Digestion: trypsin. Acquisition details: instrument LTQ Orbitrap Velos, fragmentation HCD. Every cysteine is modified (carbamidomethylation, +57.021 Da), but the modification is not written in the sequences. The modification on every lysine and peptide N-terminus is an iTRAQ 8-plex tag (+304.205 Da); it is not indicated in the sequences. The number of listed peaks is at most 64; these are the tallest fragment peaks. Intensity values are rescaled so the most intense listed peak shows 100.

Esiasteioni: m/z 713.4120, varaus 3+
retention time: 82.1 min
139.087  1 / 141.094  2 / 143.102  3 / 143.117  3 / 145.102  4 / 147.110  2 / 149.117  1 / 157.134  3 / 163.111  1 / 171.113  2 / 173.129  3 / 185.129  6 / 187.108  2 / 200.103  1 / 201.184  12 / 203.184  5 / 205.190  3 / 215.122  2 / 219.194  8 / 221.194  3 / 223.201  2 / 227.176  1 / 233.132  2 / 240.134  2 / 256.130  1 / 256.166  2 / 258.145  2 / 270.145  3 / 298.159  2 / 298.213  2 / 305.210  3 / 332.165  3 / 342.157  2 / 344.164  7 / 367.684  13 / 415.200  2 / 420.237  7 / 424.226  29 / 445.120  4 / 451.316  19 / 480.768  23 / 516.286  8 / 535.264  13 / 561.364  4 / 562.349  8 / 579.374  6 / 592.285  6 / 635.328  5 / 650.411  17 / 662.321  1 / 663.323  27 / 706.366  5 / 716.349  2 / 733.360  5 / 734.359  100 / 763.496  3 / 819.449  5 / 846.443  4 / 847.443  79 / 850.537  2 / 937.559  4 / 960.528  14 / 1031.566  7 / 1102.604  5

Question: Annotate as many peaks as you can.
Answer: 451.316: y1, 579.374: y2, 650.411: y3, 763.496: y4, 937.559: y6, 420.237: b1, 535.264: b2, 592.285: b3, 663.323: b4, 734.359: b5, 847.443: b6, 960.528: b7, 1031.566: b8, 1102.604: b9, 561.364: y2-H2O, 562.349: y2-NH3, 716.349: b5-H2O, 635.328: a4, 706.366: a5, 819.449: a6, 143.117: internal AV-CO, 157.134: internal AI-CO, 171.113: internal AV, 185.129: internal AI, 187.108: internal VS, 200.103: internal AQ, 227.176: internal IL, 240.134: internal AVS-H2O, 256.166: internal AAI, 258.145: internal AVS, 298.213: internal AIL, 305.210: cleaved tag

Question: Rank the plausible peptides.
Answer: DDGAAILAAVSSIAQK, probability 0.99